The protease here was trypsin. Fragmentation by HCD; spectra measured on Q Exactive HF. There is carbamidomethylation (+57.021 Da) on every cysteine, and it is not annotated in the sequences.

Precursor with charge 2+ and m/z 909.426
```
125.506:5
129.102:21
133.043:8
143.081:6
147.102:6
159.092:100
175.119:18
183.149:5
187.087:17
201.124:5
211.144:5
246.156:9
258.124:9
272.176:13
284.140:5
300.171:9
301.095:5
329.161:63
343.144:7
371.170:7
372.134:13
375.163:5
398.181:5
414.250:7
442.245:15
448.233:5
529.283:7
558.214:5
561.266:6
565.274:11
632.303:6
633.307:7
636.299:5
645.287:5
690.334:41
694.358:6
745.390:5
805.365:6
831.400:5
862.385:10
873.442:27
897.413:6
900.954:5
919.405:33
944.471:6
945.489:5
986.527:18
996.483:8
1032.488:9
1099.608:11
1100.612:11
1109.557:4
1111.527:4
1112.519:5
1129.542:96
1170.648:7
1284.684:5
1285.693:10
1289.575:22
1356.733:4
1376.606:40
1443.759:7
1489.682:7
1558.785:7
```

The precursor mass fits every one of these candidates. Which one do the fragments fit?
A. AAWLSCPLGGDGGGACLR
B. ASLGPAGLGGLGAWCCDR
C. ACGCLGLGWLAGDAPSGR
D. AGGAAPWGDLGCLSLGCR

AAWLSCPLGGDGGGACLR (A). Totals of matched b and y ions: 16 for A, 2 for B, 1 for C and 1 for D.

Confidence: 0.99
Peaks accounted for: 159.09 [imm(W)] | 1129.54 [y12] | 329.16 [b3] | 690.33 [y7] | 1376.61 [y14] | 919.41 [y10] | 1289.58 [y13] | 175.12 [y1] | 442.25 [b4] | 272.18 [WL-CO internal] | 565.27 [y12^2+] | 862.39 [y9] | 1032.49 [y11] | 300.17 [WL internal] | 258.12 [AW internal] | 133.04 [imm(C(cam))] | 1489.68 [y15] | 414.25 [a4] | 143.08 [b2] | 805.37 [y8] | 645.29 [y13^2+] | 183.15 [PL-CO internal] | 448.23 [y3] | 1112.52 [y12-NH3] | 201.12 [LS internal] | 211.14 [PL internal] | 1111.53 [y12-H2O]